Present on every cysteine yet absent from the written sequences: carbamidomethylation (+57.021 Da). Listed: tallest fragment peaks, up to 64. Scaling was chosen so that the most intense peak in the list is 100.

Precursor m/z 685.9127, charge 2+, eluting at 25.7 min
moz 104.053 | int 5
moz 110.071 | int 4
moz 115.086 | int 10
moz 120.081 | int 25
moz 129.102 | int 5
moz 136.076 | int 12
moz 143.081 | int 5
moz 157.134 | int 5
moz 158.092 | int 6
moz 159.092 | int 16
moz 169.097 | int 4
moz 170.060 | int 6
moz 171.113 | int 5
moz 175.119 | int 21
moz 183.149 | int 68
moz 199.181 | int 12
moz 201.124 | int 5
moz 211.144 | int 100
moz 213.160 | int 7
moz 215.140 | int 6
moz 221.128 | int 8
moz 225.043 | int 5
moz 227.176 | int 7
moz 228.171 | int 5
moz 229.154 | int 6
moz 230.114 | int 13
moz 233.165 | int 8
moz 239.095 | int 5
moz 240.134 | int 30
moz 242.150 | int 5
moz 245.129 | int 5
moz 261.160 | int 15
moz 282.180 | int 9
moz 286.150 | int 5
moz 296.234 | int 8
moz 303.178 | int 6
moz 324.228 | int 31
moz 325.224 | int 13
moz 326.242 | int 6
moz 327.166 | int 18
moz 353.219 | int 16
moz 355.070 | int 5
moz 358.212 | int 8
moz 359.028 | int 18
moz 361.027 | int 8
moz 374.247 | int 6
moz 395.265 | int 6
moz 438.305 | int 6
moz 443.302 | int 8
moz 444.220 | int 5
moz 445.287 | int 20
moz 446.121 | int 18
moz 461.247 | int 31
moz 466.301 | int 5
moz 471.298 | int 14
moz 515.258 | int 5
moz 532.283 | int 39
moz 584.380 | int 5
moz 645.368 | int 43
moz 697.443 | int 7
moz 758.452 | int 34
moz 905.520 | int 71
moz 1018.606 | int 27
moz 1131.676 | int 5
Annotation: 175.119 is y1, 303.178 is y3, 461.247 is y5, 532.283 is y6, 645.368 is y7, 758.452 is y8, 905.520 is y9, 1018.606 is y10, 143.081 is b2, 240.134 is b3, 353.219 is b4, 466.301 is b5, 158.092 is y1-NH3, 286.150 is y3-NH3, 444.220 is y5-NH3, 515.258 is y6-NH3, 115.086 is a2, 325.224 is a4, 438.305 is a5, 169.097 is int(AP), 183.149 is int(PL-CO), 199.181 is int(LI-CO), 211.144 is int(PL), 227.176 is int(LI), 230.114 is int(AGT), 233.165 is int(IF-CO), 242.150 is int(IAG), 261.160 is int(IF), 282.180 is int(APL), 324.228 is int(PLI), 374.247 is int(LIF), 395.265 is int(APLI), 471.298 is int(PLIF), 584.380 is int(PLIFL), 120.081 is Imm-F
Candidates:
* AAPLIFLIAGTGAR (confidence 0.99)
Modifications: none; Formula: C64H107N17O16; Precursor mass error: +2.0 ppm; Intensity explained: 75%; Backbone bonds with an ion: 10 of 13; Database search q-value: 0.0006; Measured neutral mass: 1369.811 Da; Residues whose order the peaks leave open: G10-T11, G12-A13

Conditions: Digestion protease: trypsin. How were the spectra acquired? On Q Exactive, using HCD.